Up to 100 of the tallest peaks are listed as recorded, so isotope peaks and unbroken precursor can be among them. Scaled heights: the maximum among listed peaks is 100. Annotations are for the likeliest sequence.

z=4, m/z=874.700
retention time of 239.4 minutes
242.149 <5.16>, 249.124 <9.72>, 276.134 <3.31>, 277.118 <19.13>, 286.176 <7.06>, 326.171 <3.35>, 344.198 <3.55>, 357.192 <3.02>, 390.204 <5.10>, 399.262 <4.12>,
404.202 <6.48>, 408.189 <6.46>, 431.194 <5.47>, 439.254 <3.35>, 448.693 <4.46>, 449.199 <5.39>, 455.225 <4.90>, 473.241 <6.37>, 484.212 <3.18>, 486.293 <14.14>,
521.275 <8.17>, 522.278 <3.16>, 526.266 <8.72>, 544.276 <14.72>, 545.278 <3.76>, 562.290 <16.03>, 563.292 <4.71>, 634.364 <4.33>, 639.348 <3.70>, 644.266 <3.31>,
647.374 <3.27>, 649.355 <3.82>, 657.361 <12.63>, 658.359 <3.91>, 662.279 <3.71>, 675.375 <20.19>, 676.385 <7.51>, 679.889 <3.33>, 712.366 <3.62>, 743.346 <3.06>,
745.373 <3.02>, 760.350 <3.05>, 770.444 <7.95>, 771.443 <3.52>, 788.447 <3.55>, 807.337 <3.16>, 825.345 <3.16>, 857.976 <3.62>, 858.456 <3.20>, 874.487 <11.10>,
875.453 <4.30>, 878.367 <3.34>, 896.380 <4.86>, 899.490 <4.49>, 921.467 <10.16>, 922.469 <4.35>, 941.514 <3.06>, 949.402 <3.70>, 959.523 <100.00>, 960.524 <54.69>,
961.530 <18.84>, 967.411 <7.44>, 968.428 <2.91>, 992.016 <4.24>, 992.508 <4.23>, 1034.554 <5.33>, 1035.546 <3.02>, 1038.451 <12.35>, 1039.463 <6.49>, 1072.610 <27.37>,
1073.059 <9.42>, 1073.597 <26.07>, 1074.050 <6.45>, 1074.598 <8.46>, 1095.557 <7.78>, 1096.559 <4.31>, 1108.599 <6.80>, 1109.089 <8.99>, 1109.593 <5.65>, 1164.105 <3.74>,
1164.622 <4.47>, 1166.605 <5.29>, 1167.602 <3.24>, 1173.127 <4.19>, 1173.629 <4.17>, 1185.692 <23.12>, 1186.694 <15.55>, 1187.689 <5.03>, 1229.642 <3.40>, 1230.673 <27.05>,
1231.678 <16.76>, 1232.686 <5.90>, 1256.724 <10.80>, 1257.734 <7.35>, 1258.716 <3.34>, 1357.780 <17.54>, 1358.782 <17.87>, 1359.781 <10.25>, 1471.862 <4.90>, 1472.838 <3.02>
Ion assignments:
486.293	y4
649.355	y5
921.467	y8
1034.554	y9
1230.673	y11
1358.782	y12
679.889	y12++
1471.862	y13
857.976	y15++
1108.599	y20++
662.279	b5
825.345	b6
896.380	b7
967.411	b8
1038.451	b9
1164.105	y21-NH3++
644.266	b5-H2O
807.337	b6-H2O
878.367	b7-H2O
949.402	b8-H2O
357.192	internal IGW
431.194	internal GMEI
922.469	y8 isotope
1039.463	b9 isotope
1231.678	y11 isotope
1232.686	y11 2nd isotope
1359.781	y12 isotope
Candidates:
* EEFQQYAAALQAGMEIGWLKPVIGSQYPLEK with an M+1 precursor 80%
* EEFQQYAAALQ(deam)AGMEIGWLKPVIGSQYPLEK 5%
Protein's organism: Homo sapiens
Precursor neutral mass: 3494.771 Da (M+1 peak)

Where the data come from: Sampled organism(s): Homo sapiens. Digestion was done with trypsin. Fragmentation was carried out by HCD.